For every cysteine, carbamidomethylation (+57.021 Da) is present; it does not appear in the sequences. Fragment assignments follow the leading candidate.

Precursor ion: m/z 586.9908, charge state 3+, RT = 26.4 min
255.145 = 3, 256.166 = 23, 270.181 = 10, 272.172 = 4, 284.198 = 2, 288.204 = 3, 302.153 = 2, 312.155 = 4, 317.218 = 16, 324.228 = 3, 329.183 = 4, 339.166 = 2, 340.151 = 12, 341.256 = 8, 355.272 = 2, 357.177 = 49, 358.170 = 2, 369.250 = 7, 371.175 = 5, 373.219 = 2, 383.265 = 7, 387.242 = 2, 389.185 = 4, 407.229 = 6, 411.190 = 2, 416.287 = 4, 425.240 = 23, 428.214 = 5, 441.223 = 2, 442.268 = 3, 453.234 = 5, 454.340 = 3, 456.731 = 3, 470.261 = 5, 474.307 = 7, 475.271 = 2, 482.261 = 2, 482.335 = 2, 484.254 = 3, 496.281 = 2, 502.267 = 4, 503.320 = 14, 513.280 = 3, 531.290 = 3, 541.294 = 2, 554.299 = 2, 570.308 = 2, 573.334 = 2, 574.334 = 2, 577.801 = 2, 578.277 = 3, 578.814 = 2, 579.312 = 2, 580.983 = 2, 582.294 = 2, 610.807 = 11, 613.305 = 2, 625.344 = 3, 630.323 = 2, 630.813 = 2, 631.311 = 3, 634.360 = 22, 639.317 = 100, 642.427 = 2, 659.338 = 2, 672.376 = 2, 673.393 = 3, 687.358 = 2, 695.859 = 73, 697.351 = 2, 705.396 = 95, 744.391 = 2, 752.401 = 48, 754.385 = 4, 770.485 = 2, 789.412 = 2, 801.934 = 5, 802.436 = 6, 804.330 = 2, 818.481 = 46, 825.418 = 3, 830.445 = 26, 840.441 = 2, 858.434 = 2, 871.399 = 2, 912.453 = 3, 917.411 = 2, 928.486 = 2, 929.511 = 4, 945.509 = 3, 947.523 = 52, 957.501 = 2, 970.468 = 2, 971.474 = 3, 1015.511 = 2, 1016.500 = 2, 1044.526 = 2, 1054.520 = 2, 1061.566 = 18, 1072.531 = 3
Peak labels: b3 (256.166); internal GVL (270.181); internal LLG (284.198); y2 (288.204); a4 (341.256); b4 (369.250); y6^2+ (373.219); internal GVLL (383.265); a5 (454.340); y4 (474.307); b5 (482.335); precursor-H2O^3+ (580.983); y10^2+ (582.294); y11^2+ (610.807); y12^2+ (639.317); y13^2+ (695.859); y14^2+ (752.401); y15^2+ (801.934); y15^2+ isotope (802.436); y16^2+ (830.445); y8-NH3 (928.486); y8 (945.509); y9-NH3 (1015.511)
Assignment: VGVLLGGMSAERDVSLR, probability 99%
Calculated monoisotopic mass: 1757.9458 Da | Error: +2.7 ppm | Explained intensity: 40% | Cleavages seen: 11 of 16 | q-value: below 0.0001 | Species: Myxococcus xanthus | Neutral mass: 1757.951 Da | Order not shown by the fragments: M8-S9, A10-E11, R12-D13, V14-S15, L16-R17
Likely also present: LNEIAMSVIGK, charge 2, m/z 587.83; its peaks: y3 (317.218); b3 (357.177); y4 (416.287); b4 (470.261); y5 (503.320); y6 (634.360); y7 (705.396); y8 (818.481); b8 (858.434); y9 (947.523); y10 (1061.566)

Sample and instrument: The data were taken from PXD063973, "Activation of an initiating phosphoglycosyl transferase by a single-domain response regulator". The sample was prepared from Myxococcus xanthus DK 1622. Sample details: strain: DK1622 background; material: cells. Protein digestion was performed with trypsin. Spectra were acquired by HCD fragmentation; the instrument was Orbitrap Exploris 480.